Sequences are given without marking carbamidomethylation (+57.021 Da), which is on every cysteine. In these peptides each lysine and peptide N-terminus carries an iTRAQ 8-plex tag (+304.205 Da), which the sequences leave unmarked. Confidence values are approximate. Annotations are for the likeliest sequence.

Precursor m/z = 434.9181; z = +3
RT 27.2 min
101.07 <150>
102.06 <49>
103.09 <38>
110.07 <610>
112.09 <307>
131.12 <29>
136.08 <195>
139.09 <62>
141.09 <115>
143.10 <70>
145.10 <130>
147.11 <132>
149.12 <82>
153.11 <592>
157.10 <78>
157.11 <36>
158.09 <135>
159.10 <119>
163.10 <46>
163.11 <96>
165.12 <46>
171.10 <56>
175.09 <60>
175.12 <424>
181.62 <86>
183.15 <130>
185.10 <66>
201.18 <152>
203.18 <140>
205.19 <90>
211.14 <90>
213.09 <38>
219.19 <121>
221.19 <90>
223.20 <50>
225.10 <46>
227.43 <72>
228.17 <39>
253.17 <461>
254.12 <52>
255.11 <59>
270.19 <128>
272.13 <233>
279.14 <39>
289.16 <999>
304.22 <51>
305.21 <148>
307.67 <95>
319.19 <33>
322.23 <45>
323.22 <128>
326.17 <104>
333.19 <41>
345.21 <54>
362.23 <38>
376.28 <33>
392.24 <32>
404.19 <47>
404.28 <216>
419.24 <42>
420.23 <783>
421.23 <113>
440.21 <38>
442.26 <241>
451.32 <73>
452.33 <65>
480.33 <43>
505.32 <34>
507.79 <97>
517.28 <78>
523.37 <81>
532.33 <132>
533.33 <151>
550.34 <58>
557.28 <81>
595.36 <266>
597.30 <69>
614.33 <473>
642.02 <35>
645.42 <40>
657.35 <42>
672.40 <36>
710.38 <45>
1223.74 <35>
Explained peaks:
- y2, 289.16
- b1, 420.23
- y5, 614.33
- y1, 175.12
- imm(R-NH3), 112.09
- y7++, 442.26
- y2-NH3, 272.13
- b2, 533.33
- y1-NH3, 158.09
- PLD internal, 326.17
- b6++, 507.79
- y5++, 307.67
- y4, 517.28
- y5-NH3, 597.30
- b3++, 345.21
- y3, 404.19
- LRPL internal, 480.33
- b3-NH3, 672.40
- a2, 505.32
- a1, 392.24
Match: DLRPLDNR [secure]
PTMs: only the fixed ones | Chemical formula: C48[13C]7H95N18[15N]O17 | Calculated monoisotopic mass: 1301.7359 Da | Precursor error: -2.6 ppm | Explained intensity: 40% | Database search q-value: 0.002 | Species: Capra hircus | Order not shown by the fragments: none

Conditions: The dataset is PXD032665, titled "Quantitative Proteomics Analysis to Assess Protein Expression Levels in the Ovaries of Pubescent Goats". The sample was prepared from Capra hircus. Sample details: strain: Anhui white goat; material: ovary; itraq mix: prepubertal and pubertal ovaries. Digestion protease: trypsin. Instrument = Q Exactive HF.